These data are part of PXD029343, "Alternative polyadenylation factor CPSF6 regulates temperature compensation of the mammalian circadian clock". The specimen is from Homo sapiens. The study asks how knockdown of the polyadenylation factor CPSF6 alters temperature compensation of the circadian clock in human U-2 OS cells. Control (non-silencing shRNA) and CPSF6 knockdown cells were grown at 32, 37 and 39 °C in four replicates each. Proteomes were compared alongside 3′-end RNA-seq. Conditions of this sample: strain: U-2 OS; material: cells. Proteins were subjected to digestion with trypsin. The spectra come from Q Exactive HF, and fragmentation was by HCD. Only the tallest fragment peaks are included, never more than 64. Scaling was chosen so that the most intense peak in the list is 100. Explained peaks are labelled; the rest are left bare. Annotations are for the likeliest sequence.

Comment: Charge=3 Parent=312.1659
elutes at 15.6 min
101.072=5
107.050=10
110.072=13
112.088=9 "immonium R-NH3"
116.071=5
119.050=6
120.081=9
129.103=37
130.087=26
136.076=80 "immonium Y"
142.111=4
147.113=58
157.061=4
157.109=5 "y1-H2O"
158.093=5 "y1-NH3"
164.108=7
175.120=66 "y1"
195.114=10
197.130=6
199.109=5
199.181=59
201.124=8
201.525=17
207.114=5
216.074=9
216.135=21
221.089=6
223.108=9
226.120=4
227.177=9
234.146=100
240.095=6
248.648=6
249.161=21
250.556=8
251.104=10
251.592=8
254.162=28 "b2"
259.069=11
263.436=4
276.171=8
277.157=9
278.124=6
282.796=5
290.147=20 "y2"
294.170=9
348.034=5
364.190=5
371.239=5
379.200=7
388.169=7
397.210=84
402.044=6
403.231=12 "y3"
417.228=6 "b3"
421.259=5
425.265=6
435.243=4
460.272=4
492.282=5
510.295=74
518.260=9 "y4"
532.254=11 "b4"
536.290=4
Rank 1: RPYDLDR (firm, 99%)
Modifications: none
Mass error: +9.7 ppm
Cleavages seen: 5 of 6
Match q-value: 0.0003